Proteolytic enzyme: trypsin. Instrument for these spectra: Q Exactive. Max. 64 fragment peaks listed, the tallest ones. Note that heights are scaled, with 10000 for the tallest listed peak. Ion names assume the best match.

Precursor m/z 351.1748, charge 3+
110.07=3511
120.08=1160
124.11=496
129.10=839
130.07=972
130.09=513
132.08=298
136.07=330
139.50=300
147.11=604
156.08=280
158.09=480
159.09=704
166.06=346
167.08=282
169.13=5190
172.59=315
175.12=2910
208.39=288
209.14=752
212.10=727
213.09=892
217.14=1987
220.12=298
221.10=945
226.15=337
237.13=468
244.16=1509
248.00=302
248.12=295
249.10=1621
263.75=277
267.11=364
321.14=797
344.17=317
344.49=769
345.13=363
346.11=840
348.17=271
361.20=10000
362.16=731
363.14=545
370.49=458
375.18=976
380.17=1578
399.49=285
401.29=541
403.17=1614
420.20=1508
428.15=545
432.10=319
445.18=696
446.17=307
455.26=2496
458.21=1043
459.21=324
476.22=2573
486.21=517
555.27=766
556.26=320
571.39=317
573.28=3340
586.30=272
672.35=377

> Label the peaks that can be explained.
175.12 is y1, 361.20 is y2, 476.22 is y3, 573.28 is y4, 672.35 is y5, 380.17 is b3, 158.09 is y1-NH3, 344.17 is y2-NH3, 172.59 is y2-NH3++, 458.21 is y3-H2O, 555.27 is y4-H2O, 362.16 is b3-H2O, 363.14 is b3-NH3, 209.14 is int(HV-CO), 213.09 is int(PD), 237.13 is int(HV), 110.07 is Imm-H, 159.09 is Imm-W

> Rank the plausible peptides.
{"NQHVPDWR": "99%"}

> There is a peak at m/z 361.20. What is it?
The ion y2 accounts for m/z 361.20: the last 2 residues (WR), charge 1+.

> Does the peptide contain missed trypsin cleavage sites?
It has none.

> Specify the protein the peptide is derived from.
Glycerol-3-phosphate acyltransferase (plsB, P58130, Escherichia coli), residues 480 to 487.

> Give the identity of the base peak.
At m/z 361.20: y2, corresponding to the last 2 residues (WR), charge 1+.